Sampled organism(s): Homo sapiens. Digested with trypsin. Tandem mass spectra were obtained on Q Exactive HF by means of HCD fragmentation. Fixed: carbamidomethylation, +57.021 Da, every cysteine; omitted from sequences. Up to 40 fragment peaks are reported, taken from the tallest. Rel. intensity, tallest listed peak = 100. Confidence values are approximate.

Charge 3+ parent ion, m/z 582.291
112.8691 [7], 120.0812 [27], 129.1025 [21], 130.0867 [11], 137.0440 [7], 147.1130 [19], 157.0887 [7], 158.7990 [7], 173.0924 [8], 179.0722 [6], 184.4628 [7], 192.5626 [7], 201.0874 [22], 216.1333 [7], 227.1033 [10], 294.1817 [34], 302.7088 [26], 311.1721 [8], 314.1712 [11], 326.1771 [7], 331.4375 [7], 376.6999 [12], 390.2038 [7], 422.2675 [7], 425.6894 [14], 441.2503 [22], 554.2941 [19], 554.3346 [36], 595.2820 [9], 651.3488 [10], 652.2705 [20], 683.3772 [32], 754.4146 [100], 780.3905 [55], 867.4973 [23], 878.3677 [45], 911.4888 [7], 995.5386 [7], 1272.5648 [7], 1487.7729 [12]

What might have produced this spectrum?
AGS(+79.97)LKDPEIAELFFK - 0.99

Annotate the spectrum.
120.08 immonium F; 129.10 y1-H2O; 130.09 y1-NH3; 147.11 y1; 173.09 internal AE-CO; 201.09 internal AE; 227.10 internal PE; 294.18 y2; 311.17 b4-H3PO4; 314.17 internal EIA; 326.18 b7-H3PO4²⁺; 390.20 internal ELF; 441.25 y3; 554.29 b6-H3PO4; 554.33 y4; 651.35 b7-H3PO4; 652.27 b6; 683.38 y5; 754.41 y6; 780.39 b8-H3PO4; 867.50 y7; 878.37 b8

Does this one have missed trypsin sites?
1 found, after K5.